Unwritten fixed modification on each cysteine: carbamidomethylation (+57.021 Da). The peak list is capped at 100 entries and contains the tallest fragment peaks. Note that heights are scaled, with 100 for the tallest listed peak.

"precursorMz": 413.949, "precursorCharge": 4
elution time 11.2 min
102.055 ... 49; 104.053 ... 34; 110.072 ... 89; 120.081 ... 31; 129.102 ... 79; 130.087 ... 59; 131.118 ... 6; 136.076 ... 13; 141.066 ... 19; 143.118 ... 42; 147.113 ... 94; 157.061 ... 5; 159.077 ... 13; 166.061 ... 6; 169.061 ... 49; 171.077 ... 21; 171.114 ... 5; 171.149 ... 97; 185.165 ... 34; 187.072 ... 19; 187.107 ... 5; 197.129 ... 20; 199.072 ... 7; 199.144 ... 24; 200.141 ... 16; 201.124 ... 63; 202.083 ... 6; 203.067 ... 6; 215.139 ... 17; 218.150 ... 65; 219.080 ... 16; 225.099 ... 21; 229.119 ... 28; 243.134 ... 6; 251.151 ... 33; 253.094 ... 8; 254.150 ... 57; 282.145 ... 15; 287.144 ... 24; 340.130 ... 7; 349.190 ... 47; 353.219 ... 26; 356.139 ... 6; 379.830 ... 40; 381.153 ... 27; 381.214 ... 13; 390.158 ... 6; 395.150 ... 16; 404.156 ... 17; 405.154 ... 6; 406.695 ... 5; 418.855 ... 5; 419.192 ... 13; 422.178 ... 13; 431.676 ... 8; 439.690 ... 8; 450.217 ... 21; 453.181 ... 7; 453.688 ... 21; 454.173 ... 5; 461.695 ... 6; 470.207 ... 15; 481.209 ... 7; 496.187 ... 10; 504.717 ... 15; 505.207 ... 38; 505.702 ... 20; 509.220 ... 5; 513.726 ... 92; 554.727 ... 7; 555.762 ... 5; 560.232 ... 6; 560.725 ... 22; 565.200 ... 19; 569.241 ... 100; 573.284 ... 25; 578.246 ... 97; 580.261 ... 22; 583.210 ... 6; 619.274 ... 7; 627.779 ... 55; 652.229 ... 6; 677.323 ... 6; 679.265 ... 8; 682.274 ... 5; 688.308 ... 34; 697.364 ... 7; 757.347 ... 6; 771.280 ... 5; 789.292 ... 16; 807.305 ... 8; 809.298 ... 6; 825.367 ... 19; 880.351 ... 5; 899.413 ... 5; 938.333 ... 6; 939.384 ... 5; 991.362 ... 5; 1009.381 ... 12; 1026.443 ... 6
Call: EGIVVESNHDSHMAK
Estimated confidence: 0.99
PTMs: none | Cleavages seen: 11 of 14 | Protein match: Na(+)/H(+) exchange regulatory cofactor NHE-RF3 (PDZK1, Q5T2W1) | Residues the ladder does not order: E1-G2, I3-V4, S11-H12
Peak identities:
ion	m/z
y10-H2O++	569.24
internal-VV-CO	171.15
y10++	578.25
y1+	147.11
y9++	513.73
imm H	110.07
y1-H2O+	129.10
y2+	218.15
y2-NH3+	201.12
y1-NH3+	130.09
y11++	627.78
a1+	102.06
b2-H2O+	169.06
y3+	349.19
internal-GI-CO	143.12
y9-NH3++	505.21
imm M	104.05
y6+	688.31
internal-VE	229.12
y5+	573.28
internal-VV	199.14
y5++	287.14
internal-SH	225.10
b2+	187.07
y7+	825.37
y2-H2O+	200.14
b3-H2O+	282.15
y8++	470.21
y9-H2O++	504.72
b4-H2O+	381.21
a2+	159.08
internal-HD	253.09
y11-NH3++	619.27
internal-DS	203.07
y8-NH3++	461.70
y9+	1026.44
internal-SN	202.08
internal-SHM	356.14
y11+++	418.86
internal-GI	171.11

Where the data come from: Sample organism: Homo sapiens. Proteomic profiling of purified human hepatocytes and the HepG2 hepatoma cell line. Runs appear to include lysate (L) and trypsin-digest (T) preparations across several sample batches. The sample: method: Q Exactive, LC-MS/MS. For digestion, trypsin was used. The method of fragmentation was HCD.